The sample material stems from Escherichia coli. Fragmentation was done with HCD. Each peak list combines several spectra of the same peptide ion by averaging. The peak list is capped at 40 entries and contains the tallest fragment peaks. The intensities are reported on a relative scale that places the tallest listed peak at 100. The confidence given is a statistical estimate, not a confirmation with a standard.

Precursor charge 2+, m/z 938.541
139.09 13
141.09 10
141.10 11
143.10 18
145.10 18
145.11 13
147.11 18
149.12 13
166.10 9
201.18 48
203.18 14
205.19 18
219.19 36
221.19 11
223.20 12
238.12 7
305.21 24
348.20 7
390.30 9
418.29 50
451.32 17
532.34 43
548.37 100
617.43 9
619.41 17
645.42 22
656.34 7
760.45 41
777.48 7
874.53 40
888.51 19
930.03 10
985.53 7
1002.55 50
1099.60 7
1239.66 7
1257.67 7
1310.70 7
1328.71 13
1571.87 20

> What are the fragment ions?
  451.32 y1
  548.37 y2
  619.41 y3
  777.48 y5
  874.53 y6
  418.29 b1
  532.34 b2
  645.42 b3
  760.45 b4
  888.51 b5
  1002.55 b6
  1099.60 b7
  1257.67 b9
  1328.71 b10
  985.53 b6-NH3
  1239.66 b9-H2O
  1310.70 b10-H2O
  390.30 a1
  617.43 a3
  930.03 parent-NH3++
  305.21 tag ion

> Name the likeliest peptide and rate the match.
[+304.2054]-LNIDQNPGTAPK[+304.2054] (prob. 99%)

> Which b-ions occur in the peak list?
b1, b2, b3, b4, b5, b6, b7, b9 and b10.